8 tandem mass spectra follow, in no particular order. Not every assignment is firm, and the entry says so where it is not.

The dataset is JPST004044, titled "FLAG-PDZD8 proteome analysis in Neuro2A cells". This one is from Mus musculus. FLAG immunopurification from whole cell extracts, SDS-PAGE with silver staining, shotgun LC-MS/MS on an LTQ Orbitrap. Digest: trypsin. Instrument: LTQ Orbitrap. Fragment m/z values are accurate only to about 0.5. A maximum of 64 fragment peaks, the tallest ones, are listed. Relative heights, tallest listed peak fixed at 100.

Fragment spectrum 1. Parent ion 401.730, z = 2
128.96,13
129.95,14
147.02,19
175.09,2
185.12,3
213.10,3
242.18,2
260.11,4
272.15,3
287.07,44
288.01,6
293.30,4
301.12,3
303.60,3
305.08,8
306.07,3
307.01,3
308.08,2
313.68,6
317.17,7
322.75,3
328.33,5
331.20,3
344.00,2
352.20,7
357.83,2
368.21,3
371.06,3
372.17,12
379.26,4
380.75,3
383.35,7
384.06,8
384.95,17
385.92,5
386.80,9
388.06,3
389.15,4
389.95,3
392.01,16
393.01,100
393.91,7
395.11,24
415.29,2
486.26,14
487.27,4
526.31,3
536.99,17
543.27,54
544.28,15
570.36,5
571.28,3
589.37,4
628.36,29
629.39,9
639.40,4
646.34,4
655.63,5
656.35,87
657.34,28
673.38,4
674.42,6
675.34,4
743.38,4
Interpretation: RGNSAGIK - secure
Organism: Mus musculus
Ion assignments:
- 147.02: y1
- 260.11: y2
- 317.17: y3
- 589.37: y6
- 646.34: y7
- 415.29: b4
- 486.26: b5
- 543.27: b6
- 656.35: b7
- 242.18: y2-H2O
- 526.31: b6-NH3
- 639.40: b7-NH3
- 628.36: y7-H2O or a7
- 393.01: precursor-H2O²⁺
- 487.27: b5 M+1
- 544.28: b6 M+1
- 657.34: b7 M+1

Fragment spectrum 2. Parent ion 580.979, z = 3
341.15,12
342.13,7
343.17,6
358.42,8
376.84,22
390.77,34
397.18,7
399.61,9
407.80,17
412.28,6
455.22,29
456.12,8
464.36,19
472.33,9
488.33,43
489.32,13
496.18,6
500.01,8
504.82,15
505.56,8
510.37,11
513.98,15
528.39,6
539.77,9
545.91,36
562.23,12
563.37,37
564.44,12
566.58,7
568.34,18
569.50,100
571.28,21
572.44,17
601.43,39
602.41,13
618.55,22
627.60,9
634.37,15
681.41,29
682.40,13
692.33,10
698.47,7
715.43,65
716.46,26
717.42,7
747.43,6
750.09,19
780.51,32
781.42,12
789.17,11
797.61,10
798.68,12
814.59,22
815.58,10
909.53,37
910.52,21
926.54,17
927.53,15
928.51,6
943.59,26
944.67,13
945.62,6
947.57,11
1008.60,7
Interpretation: ENDARLVEVNLNNIK - secure
Organism: Mus musculus
Ion assignments:
- 488.33: y4
- 601.43: y5
- 715.43: y6
- 358.42: y6²⁺
- 814.59: y7
- 407.80: y7²⁺
- 943.59: y8
- 472.33: y8²⁺
- 500.01: y13³⁺
- 464.36: b8²⁺
- 513.98: b9²⁺
- 627.60: b11²⁺
- 698.47: y6-NH3
- 926.54: y8-NH3
- 569.50: y10-H2O²⁺
- 341.15: b3-H2O
- 412.28: b4-H2O
- 568.34: b5-H2O
- 681.41: b6-H2O
- 390.77: b7-H2O²⁺
- 909.53: b8-H2O
- 1008.60: b9-H2O
- 504.82: b9-H2O²⁺
- 618.55: b11-H2O²⁺
- 489.32: y4 M+1
- 602.41: y5 M+1
- 716.46: y6 M+1
- 815.58: y7 M+1
- 910.52: b8-H2O M+1
- 944.67: y8 M+1

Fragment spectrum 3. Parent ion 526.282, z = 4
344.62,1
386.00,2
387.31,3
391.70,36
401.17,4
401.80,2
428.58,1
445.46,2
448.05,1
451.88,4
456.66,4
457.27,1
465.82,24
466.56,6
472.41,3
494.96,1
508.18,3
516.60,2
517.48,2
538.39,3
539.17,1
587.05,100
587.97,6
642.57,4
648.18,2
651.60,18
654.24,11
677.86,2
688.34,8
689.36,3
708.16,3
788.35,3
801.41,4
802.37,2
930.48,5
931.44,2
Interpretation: AADKSGSALEPSVESVKTGIR - probable
Organism: Mus musculus
Ion assignments:
- 587.05: y11²⁺
- 391.70: y11³⁺
- 651.60: y12²⁺
- 708.16: y13²⁺
- 472.41: y13³⁺
- 654.24: y19³⁺
- 688.34: b8
- 801.41: b9
- 401.17: b9²⁺
- 930.48: b10
- 465.82: b10²⁺
- 689.36: b8 M+1
- 802.37: b9 M+1
- 931.44: b10 M+1

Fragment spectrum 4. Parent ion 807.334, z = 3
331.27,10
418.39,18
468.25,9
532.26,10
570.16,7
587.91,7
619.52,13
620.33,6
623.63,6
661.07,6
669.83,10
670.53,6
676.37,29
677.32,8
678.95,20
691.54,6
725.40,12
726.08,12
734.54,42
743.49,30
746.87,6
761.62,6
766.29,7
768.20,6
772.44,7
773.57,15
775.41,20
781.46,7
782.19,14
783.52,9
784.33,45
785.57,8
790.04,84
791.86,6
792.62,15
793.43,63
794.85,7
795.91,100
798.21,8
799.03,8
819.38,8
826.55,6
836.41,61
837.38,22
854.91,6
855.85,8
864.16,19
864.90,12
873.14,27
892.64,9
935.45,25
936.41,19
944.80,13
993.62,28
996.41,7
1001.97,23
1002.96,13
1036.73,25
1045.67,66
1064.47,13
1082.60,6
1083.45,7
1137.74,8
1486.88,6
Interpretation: HTPNTSDNEGSDTEVC[+57.0215]GSNSPSK - probable
Organism: Mus musculus
Ion assignments:
- 331.27: y3
- 418.39: y4
- 532.26: y5
- 676.37: y7
- 836.41: y8
- 468.25: y9²⁺
- 1064.47: y10
- 996.41: b9
- 678.95: b13²⁺
- 743.49: b14²⁺
- 873.14: b16²⁺
- 944.80: b18²⁺
- 1001.97: b19²⁺
- 1045.67: b20²⁺
- 1137.74: b22²⁺
- 819.38: y8-NH3
- 1082.60: y21-H2O²⁺
- 669.83: b13-H2O²⁺
- 734.54: b14-H2O²⁺
- 864.16: b16-H2O²⁺
- 725.40: a7
- 619.52: y6 or b12-H2O²⁺
- 935.45: y9 or y18²⁺
- 677.32: y7 M+1
- 837.38: y8 M+1

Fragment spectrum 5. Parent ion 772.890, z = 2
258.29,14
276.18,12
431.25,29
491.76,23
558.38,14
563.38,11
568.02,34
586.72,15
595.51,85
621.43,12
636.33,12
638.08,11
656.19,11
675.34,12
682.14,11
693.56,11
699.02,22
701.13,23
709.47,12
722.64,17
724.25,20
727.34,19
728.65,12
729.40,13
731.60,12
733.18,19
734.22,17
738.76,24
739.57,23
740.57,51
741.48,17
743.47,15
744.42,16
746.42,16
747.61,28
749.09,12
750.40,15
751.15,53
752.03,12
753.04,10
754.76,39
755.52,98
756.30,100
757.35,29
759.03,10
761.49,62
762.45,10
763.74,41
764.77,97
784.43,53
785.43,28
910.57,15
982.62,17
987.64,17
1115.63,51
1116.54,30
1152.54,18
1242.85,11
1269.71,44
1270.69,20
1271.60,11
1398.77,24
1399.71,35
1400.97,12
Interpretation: LRQC[+57.0215]PEPTSTVEK - secure
Organism: Mus musculus
Ion assignments:
- 276.18: y2
- 563.38: y5
- 761.49: y7
- 987.64: y9
- 558.38: b4
- 784.43: b6
- 982.62: b8
- 1269.71: b11
- 1398.77: b12
- 258.29: y2-H2O
- 743.47: y7-H2O
- 744.42: y7-NH3
- 1152.54: b10-H2O
- 763.74: precursor-H2O²⁺
- 764.77: precursor-NH3²⁺
- 762.45: y7 M+1
- 785.43: b6 M+1
- 1270.69: b11 M+1

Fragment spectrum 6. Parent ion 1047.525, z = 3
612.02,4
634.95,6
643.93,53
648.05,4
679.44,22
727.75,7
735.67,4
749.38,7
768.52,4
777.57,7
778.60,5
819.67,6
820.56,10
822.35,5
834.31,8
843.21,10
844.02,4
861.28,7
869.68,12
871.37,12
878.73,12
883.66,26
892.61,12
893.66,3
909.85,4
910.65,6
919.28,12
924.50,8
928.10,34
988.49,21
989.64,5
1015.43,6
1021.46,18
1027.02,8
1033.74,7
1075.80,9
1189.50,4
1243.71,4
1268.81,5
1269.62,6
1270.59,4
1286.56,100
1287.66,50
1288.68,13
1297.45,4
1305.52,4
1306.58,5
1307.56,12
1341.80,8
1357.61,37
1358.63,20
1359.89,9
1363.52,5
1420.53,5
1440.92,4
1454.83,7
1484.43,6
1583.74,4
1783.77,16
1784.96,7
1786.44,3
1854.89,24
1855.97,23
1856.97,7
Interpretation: LVQSTDGYAGHVIIETVAPNSPAAM[+15.9949]ADLQR - secure
Organism: Mus musculus
Ion assignments:
- 749.38: y6
- 820.56: y7
- 988.49: y9
- 1189.50: y11
- 1286.56: y12
- 643.93: y12²⁺
- 1357.61: y13
- 679.44: y13²⁺
- 1306.58: y25²⁺
- 871.37: y25³⁺
- 1341.80: b13
- 1454.83: b14
- 1583.74: b15
- 843.21: b16²⁺
- 1783.77: b17
- 892.61: b17²⁺
- 1854.89: b18
- 928.10: b18²⁺
- 1033.74: b20²⁺
- 1305.52: b26²⁺
- 1269.62: y12-NH3
- 883.66: b17-H2O²⁺
- 919.28: b18-H2O²⁺ or b18-NH3²⁺
- 989.64: y9 M+1
- 1270.59: y12-NH3 M+1
- 1287.66: y12 M+1
- 1358.63: y13 M+1
- 1784.96: b17 M+1
- 1855.97: b18 M+1

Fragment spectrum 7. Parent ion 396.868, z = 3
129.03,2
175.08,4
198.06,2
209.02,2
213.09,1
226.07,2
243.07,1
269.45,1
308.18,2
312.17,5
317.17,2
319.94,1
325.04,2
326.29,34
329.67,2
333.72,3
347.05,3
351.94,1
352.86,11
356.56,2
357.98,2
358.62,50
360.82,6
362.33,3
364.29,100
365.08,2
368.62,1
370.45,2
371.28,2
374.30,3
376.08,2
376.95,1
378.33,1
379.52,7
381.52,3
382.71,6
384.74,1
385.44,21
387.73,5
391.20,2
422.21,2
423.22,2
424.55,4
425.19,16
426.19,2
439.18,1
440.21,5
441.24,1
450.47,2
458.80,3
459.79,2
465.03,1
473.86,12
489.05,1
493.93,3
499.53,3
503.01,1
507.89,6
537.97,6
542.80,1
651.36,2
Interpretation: IEFFDIGGYK - favoured
Ion assignments:
- 473.86: y8²⁺
- 440.21: b8²⁺
- 326.29: y6²⁺ or b5²⁺

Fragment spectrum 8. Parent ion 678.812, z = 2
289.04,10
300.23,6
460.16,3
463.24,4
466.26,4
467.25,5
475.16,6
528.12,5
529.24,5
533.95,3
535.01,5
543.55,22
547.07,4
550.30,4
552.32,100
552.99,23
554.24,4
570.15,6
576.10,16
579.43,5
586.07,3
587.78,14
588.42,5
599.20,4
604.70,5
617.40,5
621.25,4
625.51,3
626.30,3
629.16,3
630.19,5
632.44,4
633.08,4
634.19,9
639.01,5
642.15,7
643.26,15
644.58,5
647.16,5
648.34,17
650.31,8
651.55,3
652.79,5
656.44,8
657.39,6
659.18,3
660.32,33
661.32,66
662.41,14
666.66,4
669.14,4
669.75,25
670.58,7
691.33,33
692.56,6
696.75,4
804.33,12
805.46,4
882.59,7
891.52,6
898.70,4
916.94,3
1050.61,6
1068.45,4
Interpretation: [-17.0265]-QAAPDSLDTWNR - secure
Organism: Mus musculus
Ion assignments:
- 289.04: y2
- 475.16: y3
- 576.10: y4
- 691.33: y5
- 804.33: y6
- 552.32: y9²⁺
- 587.78: y10²⁺
- 466.26: b5
- 552.99: b6
- 1068.45: b10
- 648.34: b7-H2O
- 669.75: precursor-H2O²⁺
- 805.46: y6 M+1